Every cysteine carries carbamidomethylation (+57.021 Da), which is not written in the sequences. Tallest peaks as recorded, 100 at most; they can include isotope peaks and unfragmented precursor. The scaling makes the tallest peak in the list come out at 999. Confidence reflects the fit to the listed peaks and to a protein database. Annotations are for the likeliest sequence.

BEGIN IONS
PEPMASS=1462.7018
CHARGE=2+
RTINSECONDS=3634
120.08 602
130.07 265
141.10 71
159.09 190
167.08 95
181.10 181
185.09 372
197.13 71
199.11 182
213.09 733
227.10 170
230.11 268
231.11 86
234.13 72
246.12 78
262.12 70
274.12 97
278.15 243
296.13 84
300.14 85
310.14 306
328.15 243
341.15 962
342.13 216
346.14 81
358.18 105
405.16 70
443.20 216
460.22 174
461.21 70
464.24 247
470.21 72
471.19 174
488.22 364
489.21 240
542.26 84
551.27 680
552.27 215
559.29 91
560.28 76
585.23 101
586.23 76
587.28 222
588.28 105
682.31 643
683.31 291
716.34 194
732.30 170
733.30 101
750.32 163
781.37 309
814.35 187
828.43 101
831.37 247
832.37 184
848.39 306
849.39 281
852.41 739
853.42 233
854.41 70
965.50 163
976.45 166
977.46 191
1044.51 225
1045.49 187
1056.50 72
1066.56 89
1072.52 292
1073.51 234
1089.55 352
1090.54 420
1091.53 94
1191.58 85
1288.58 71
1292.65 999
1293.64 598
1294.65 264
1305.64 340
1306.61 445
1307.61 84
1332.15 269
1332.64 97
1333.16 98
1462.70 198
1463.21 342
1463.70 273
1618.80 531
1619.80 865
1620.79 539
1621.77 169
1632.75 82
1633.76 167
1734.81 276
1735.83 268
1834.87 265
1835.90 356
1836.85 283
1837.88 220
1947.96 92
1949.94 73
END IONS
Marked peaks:
278.15,y2 +MK
464.24,y3 +W
551.27,y4 +S
682.31,y5 +M
781.37,y6 +V
852.41,y7 +A
965.50,y8 +I
1066.56,y9 +T
1292.65,y11 +PE
1618.80,y14 +PTQ
1834.87,y16 +TD
1947.96,y17 +I
1332.15,y23++
262.12,b2 +NF
848.39,b7
977.46,b8 +Q[Deamidated]
1090.54,b9 +I
1191.58,b10 +T
1306.61,b11 +D
1632.75,b14 +PTQ
585.23,b5-NH3
732.30,b6-NH3
831.37,b7-NH3
1072.52,b9-H2O
1073.51,b9-NH3
1288.58,b11-H2O
234.13,a2
1462.70,parent++
181.10,int PT-H2O
185.09,int PD-CO
199.11,int PT
213.09,int PD
227.10,int PE
230.11,int TQ
246.12,int SW-CO
274.12,int SW
310.14,int PET-H2O
328.15,int PET
341.15,int PDQ
405.16,int MSW
488.22,int FPDQ
587.28,int PDQFV
120.08,imm(F)
159.09,imm(W)
552.27,y4 isotope
586.23,b5-NH3 isotope
588.28,int PDQFV isotope
683.31,y5 isotope
733.30,b6-NH3 isotope
832.37,b7-NH3 isotope
853.42,y7 isotope
854.41,y7 2nd isotope
1307.61,b11 isotope
1332.64,y23++ isotope
1463.21,parent++ isotope
1463.70,parent++ 2nd isotope
1619.80,y14 isotope
1620.79,y14 2nd isotope
Ranking: {"NFPDQFVQ[Deamidated]ITDPTQPETIAVMSWMK": 0.55, "NFPDQFVQITDPTQ[Deamidated]PETIAVMSWMK": 0.30, "NFPDQFVQITDPTQPETIAVMSWMK as its M+1 isotope": 0.15}
From protein: Carboxypeptidase D (CPD, O75976); Location: 636-660; Neutral mass: 2923.389 Da

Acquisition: Species: Homo sapiens. Digestion protease: trypsin. The fragments were produced by HCD.